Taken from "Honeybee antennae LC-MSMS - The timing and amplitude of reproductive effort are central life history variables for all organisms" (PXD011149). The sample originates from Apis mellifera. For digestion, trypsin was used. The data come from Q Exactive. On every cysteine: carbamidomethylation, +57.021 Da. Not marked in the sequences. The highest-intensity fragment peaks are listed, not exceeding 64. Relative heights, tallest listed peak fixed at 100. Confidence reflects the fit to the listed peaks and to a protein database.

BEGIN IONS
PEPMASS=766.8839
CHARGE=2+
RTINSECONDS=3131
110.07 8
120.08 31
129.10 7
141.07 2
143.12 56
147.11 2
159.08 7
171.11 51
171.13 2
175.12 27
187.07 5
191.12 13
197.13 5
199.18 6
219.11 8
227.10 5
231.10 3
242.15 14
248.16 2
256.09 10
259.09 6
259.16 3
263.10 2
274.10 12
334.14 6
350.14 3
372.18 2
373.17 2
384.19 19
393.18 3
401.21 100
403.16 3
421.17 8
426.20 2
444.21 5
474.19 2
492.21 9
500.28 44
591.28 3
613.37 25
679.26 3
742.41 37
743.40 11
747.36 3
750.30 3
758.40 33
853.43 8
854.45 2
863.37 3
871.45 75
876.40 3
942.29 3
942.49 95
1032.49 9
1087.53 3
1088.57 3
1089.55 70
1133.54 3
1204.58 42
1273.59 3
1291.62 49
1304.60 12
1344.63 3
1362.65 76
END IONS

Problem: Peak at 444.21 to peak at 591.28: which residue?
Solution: The gap amounts to 147.07; the matching residue is phenylalanine (F) at residue mass 147.07.

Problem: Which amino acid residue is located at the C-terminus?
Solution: Arginine (R).

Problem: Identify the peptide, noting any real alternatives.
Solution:
- AVASDFAEEIVPER (confidence 99%)

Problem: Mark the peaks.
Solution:
m/z 175.12: y1
m/z 401.21: y3
m/z 500.28: y4
m/z 613.37: y5
m/z 742.41: y6
m/z 871.45: y7
m/z 942.49: y8
m/z 1089.55: y9
m/z 1204.58: y10
m/z 1291.62: y11
m/z 1362.65: y12
m/z 171.11: b2
m/z 242.15: b3
m/z 444.21: b5
m/z 591.28: b6
m/z 384.19: y3-NH3
m/z 1344.63: y12-H2O
m/z 426.20: b5-H2O
m/z 143.12: a2
m/z 141.07: internal-AS-H2O
m/z 159.08: internal-AS
m/z 191.12: internal-FA-CO
m/z 197.13: internal-VP
m/z 219.11: internal-FA
m/z 227.10: internal-PE
m/z 231.10: internal-EE-CO
m/z 256.09: internal-ASD-H2O
m/z 259.09: internal-EE
m/z 263.10: internal-DF
m/z 274.10: internal-ASD
m/z 334.14: internal-DFA
m/z 350.14: internal-SDF
m/z 373.17: internal-VASD
m/z 421.17: internal-ASDF
m/z 120.08: imm F